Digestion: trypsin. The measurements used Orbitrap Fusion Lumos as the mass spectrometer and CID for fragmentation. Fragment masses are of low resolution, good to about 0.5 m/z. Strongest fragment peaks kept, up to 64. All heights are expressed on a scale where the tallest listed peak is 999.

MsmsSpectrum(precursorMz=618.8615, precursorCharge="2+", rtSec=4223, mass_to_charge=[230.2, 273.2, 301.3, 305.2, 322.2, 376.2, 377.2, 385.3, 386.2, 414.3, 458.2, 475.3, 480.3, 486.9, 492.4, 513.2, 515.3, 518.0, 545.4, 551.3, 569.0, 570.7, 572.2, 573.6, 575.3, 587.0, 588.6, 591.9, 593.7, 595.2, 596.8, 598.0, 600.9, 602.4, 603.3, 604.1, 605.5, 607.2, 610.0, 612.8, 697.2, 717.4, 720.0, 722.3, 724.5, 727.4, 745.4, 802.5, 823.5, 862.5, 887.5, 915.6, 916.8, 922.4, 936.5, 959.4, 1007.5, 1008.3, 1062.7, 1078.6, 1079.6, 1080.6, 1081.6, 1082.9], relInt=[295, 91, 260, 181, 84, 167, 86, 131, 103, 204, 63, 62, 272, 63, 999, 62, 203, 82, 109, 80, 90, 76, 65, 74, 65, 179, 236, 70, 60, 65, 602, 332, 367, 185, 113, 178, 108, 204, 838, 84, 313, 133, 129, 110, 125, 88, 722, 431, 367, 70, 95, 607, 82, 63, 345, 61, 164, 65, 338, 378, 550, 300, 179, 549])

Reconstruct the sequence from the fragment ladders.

Converting the precursor at m/z 618.8615 (2+) to neutral mass gives 1235.708 Da.

Reading from the C-terminal end, the y series starts at water plus a proton (19.018):
y2 322.2: +303.2 = a gap that may be F + R, or M(+15.99) + R (this step gives no order)
y4 492.4: +170.2 = a gap that may be A + V, or G + L/I (this step gives no order)
y6 722.3: +229.9 = a gap that may be D + D, or E + T, or M + V (this step gives no order)
y7 823.5: +101.2 = T
y8 936.5: +113.0 = L/I
Remaining mass between the last y ion and MH+: 300.2 = A with the terminal +229.16

From a start of one proton (1.007), the b ions read from the N-terminal end:
b1 301.3: +300.3 = A with the terminal +229.16
b2 414.3: +113.0 = L/I
b3 515.3: +101.0 = T
b5 745.4: +230.1 = a gap that may be D + D, or E + T, or M + V (this step gives no order)
b6 802.5: +57.1 = G
b7 915.6: +113.1 = L/I
b8 1062.7: +147.1 = F
Delta (MH+ - H2O - last b): 156.0 = R

Result: [TMT6plex]-ALT{230.1}GLFR, incomplete where a mass is shown. Read L as L or I.

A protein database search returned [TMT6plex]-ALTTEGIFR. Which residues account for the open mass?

TE weighs 230.090, for the gap of 230.1.
Total: 1235.708 Da calculated, 1235.708 Da from the precursor.

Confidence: 99%
Explained peaks: 273.2 = a1, 301.3 = b1, 305.2 = y2-NH3, 322.2 = y2, 414.3 = b2, 475.3 = y4-NH3, 492.4 = y4, 515.3 = b3, 610.0 = parent-H2O 2+, 722.3 = y6, 727.4 = b5-H2O, 745.4 = b5, 802.5 = b6, 823.5 = y7, 887.5 = a7, 915.6 = b7, 916.8 = b7 isotope, 936.5 = y8, 1062.7 = b8